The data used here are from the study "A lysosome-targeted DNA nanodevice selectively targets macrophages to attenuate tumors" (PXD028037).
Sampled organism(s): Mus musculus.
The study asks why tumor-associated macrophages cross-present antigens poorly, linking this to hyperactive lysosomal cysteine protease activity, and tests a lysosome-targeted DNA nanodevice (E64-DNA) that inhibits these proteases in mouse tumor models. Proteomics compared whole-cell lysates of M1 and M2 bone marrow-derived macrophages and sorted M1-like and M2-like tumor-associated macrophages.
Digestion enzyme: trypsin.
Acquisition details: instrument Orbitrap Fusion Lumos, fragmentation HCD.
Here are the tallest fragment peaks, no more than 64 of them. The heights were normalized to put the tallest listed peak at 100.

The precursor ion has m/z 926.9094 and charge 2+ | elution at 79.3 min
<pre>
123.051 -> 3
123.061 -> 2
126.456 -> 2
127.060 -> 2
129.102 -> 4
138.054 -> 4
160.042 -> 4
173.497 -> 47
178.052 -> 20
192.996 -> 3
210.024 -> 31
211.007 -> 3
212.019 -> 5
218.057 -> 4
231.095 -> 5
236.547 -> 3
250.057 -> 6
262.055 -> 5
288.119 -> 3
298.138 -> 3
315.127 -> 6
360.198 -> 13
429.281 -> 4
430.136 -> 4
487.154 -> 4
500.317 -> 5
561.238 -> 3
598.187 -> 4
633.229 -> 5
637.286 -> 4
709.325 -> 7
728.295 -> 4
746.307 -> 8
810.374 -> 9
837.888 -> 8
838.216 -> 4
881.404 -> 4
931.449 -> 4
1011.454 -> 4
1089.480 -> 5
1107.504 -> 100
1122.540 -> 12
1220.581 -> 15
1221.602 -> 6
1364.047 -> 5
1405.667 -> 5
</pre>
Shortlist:
* GC(cam)TEGQLPEATFSDGQR (confident, 99%)
Modified residues: carbamidomethylation on C2; Elemental formula: C75H117N23O30S; Calculated monoisotopic mass: 1851.8057 Da; Mass error: -0.8 ppm; Explained intensity: 49%; Backbone bonds with an ion: 8 of 16; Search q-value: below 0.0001; From protein: WD repeat-containing protein 81 (Wdr81, Q5ND34); Precursor neutral mass: 1851.804 Da; Order taken from the database: G1-C2, T3-E4, G5-Q6, P8-E9, F12-D14, G15-R17
Marked peaks:
y3	360.198
y6	709.325
y7	810.374
y8	881.404
y10	1107.504
y11	1220.581
y13	1405.667
b2	218.057
b6	633.229
b7	746.307
b4-H2O	430.136
b5-H2O	487.154
b7-H2O	728.295
internal TE	231.095
internal TEG	288.119
internal PEA	298.138
internal EGQ	315.127